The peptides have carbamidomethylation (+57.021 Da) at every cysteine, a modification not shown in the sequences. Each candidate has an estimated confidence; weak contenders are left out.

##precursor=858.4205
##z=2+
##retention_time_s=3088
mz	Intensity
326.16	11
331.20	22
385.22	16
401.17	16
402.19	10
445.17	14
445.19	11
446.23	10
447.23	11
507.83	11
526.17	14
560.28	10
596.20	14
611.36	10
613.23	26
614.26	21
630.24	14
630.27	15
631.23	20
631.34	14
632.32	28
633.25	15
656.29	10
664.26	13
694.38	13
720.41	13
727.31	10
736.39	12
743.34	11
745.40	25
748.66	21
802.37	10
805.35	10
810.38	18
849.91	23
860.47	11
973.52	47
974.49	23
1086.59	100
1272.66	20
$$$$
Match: NDTNNAILDLWDSPK
Match confidence: highly likely, 90%
Formula: C74H114N20O27
Intensity explained: 44%
Cleavages seen: 7 of 14
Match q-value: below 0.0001
Measured neutral mass: 1714.826 Da
Stretches of unproven order: N1-N4, N5-A6, L8-D9, S13-K15
Labelled peaks: 331.20 y3 | 445.17 b4 | 446.23 y4 | 613.23 b6-NH3 | 630.24 b6 | 632.32 y5 | 743.34 b7 | 745.40 y6 | 849.91 p-NH3²⁺ | 973.52 y8 | 1086.59 y9

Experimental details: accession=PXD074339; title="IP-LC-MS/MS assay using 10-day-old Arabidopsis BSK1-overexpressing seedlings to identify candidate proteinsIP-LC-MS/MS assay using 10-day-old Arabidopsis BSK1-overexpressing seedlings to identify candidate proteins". Sampled organism(s): Arabidopsis thaliana. Experimental condition: material: seedlings; time: 10 days; extract: anti-GFP immunoprecipitation. The peptides result from digestion with trypsin. The peptide ions were fragmented by CID; the mass spectrometer was timsTOF Pro.